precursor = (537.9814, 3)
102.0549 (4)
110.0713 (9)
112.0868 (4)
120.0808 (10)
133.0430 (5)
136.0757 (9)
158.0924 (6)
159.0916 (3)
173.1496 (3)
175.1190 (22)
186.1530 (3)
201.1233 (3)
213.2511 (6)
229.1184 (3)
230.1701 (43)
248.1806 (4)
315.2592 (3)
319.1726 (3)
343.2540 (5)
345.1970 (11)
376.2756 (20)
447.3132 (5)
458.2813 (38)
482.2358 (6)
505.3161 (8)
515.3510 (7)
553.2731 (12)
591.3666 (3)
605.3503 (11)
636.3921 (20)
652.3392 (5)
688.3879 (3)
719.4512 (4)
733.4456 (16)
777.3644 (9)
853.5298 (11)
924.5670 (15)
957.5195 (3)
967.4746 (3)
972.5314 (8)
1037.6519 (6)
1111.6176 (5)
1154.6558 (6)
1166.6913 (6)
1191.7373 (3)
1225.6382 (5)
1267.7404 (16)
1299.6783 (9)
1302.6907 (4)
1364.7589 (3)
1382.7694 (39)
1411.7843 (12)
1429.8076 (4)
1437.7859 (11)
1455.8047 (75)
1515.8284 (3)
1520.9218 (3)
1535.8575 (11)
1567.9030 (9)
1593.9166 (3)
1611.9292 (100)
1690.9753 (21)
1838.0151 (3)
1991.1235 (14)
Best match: (+229.16)-DLFTC(+57.02)TIK(+229.16)R, probability 99%
Mods: a TMT 6/10/11-plex tag on the N-terminus, carbamidomethylation on C5 and a TMT 6/10/11-plex tag on K8
Elemental formula: C66[13C]8H124N16[15N]2O19S
Calculated mass: 1610.9220 Da
Precursor mass error: +0.2 ppm
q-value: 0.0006
Protein's organism: Homo sapiens
Measured neutral mass: 1610.922 Da
Marked peaks:
102.0549 (4) [?]
110.0713 (9) [?]
112.0868 (4) [imm(R-NH3)]
120.0808 (10) [imm(F)]
133.0430 (5) [imm(C(cam))]
136.0757 (9) [?]
158.0924 (6) [y1-NH3]
159.0916 (3) [?]
173.1496 (3) [?]
175.1190 (22) [y1]
186.1530 (3) [?]
201.1233 (3) [?]
213.2511 (6) [?]
229.1184 (3) [?]
230.1701 (43) [intact tag]
248.1806 (4) [?]
315.2592 (3) [?]
319.1726 (3) [?]
343.2540 (5) [?]
345.1970 (11) [b1]
376.2756 (20) [?]
447.3132 (5) [?]
458.2813 (38) [b2]
482.2358 (6) [?]
505.3161 (8) [?]
515.3510 (7) [y2-NH3]
553.2731 (12) [?]
591.3666 (3) [?]
605.3503 (11) [b3]
636.3921 (20) [?]
652.3392 (5) [?]
688.3879 (3) [b4-H2O]
719.4512 (4) [?]
733.4456 (16) [?]
777.3644 (9) [?]
853.5298 (11) [?]
924.5670 (15) [?]
957.5195 (3) [?]
967.4746 (3) [b6]
972.5314 (8) [?]
1037.6519 (6) [?]
1111.6176 (5) [?]
1154.6558 (6) [y7]
1166.6913 (6) [?]
1191.7373 (3) [?]
1225.6382 (5) [?]
1267.7404 (16) [y8]
1299.6783 (9) [?]
1302.6907 (4) [?]
1364.7589 (3) [?]
1382.7694 (39) [?]
1411.7843 (12) [?]
1429.8076 (4) [?]
1437.7859 (11) [?]
1455.8047 (75) [?]
1515.8284 (3) [?]
1520.9218 (3) [?]
1535.8575 (11) [?]
1567.9030 (9) [?]
1593.9166 (3) [?]
1611.9292 (100) [precursor]
1690.9753 (21) [?]
1838.0151 (3) [?]
1991.1235 (14) [?]

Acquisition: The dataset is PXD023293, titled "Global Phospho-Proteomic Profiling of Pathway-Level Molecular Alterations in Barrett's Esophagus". Material from Homo sapiens was analysed. Sample details: material: esophageal biopsy; multiplexed: Barrett's esophagus, paired adjacent normal and non-Barrett's control biopsies. Digestion of the proteins employed trypsin. What were the spectra measured on? Q Exactive HF-X. The software merged each recognised isotope cluster into one peak at charge 1.